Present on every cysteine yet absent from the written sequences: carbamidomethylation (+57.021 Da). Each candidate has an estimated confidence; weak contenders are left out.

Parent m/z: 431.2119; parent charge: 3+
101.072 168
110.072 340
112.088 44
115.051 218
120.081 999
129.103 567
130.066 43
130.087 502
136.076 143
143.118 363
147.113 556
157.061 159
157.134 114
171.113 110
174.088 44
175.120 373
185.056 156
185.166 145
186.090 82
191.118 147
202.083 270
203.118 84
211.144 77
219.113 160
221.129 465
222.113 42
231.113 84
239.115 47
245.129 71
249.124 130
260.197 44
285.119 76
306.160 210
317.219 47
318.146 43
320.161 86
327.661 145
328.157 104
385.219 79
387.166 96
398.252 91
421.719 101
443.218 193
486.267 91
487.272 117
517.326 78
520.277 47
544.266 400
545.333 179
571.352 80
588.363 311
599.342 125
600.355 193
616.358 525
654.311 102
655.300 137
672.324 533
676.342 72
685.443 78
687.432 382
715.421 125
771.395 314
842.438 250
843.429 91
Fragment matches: imm(Q) 101.072; imm(H) 110.072; imm(R-NH3) 112.088; imm(F) 120.081; a2 174.088; y1 175.120; b2-NH3 185.056; b2 202.083; y3(2+) 222.113; b3-H2O 285.119; y2 306.160; TFA internal 320.161; y5-H2O(2+) 327.661; y5-NH3(2+) 328.157; y7(2+) 421.719; y3 443.218; y4 544.266; y5-H2O 654.311; y5-NH3 655.300; y5 672.324; y6 771.395; y7 842.438
Proposed peptide: SNTFAVQTHMR (0.99)
Modifications: none
Molecular formula: C54H86N18O17S
Bond coverage: 8 of 10
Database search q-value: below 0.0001
Species: Neurospora crassa
Residues the ladder does not order: S1-N2, T3-F4

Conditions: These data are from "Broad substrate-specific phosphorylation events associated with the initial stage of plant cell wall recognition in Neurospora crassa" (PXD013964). In terms of species, the sample is from Neurospora crassa. Recorded for this sample: strain: FGSC 2489; genotype: wild type; medium: Vogel's salts, pre-grown on 2% sucrose; treatment: cellobiose; dose: 0.5%; time: 2 minute. Digestion enzyme: trypsin. The mass spectrometer was Q Exactive.